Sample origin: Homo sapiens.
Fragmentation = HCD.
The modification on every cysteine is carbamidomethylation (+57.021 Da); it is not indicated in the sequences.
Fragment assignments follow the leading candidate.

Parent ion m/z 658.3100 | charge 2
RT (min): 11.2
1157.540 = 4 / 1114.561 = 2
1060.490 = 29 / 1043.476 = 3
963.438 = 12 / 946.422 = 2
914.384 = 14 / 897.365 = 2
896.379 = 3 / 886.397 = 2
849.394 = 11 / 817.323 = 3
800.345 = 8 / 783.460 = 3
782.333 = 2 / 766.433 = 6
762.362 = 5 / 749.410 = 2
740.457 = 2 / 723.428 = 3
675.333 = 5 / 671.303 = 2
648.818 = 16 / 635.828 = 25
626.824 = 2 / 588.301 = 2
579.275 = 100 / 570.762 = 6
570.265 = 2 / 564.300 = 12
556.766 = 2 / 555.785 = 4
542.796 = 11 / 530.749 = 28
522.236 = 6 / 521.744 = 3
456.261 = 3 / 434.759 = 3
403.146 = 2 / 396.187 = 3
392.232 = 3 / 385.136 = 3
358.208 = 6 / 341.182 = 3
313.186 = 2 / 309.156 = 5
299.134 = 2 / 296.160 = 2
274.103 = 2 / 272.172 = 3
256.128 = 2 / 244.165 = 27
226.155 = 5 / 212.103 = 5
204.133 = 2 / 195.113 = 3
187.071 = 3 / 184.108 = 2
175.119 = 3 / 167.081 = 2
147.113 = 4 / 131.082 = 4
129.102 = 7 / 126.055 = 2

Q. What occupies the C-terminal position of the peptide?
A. Lysine, K.

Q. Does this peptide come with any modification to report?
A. No, there is none to report.

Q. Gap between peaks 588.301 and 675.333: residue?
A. The gap is 87.032, which matches serine (S), residue mass 87.032.

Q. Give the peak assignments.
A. y(1)+ = 147.113, y(2)+ = 244.165, y(3)+ = 358.208, y(5)+ = 588.301, y(6)+ = 675.333, y(7)+ = 762.362, y(8)+ = 849.394, y(9)+ = 963.438, y(10)+ = 1060.490, y(10)++ = 530.749, y(11)+ = 1157.540, y(11)++ = 579.275, b(3)+ = 256.128, y(1)-H2O+ = 129.102, y(2)-H2O+ = 226.155, y(3)-NH3+ = 341.182, y(10)-H2O++ = 521.744, y(10)-NH3++ = 522.236, y(11)-H2O++ = 570.265, y(11)-NH3++ = 570.762, a(2)+ = 131.082, PN-CO internal = 184.108, PP internal = 195.113, PN internal = 212.103, PNS internal = 299.134, PPN internal = 309.156, PPNS internal = 396.187

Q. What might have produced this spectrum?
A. SAPPNSSSTENPK (0.99)